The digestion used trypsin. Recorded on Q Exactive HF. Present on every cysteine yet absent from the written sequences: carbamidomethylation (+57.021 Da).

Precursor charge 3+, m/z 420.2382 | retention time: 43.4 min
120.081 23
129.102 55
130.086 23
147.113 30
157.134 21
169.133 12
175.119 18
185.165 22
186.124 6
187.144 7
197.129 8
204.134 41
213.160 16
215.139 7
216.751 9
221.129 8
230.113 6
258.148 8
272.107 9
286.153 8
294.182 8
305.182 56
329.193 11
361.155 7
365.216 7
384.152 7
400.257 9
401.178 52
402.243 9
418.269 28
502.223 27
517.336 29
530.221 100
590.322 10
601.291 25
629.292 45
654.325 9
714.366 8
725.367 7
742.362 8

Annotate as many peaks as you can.
147.113 (y1 +K); 204.134 (y2 +G); 305.182 (y3 +T); 418.269 (y4 +L); 517.336 (y5 +V); 286.153 (b2 +RE); 401.178 (b3 +D); 530.221 (b4 +E); 629.292 (b5 +V); 129.102 (y1-H2O); 130.086 (y1-NH3); 186.124 (y2-H2O); 400.257 (y4-H2O); 384.152 (b3-NH3); 502.223 (a4); 601.291 (a5); 185.165 (internal VI-CO); 187.144 (internal LT-CO); 197.129 (internal LT-H2O); 213.160 (internal VI); 215.139 (internal LT)

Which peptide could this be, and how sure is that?
1. REDEVIVLTGK (confident)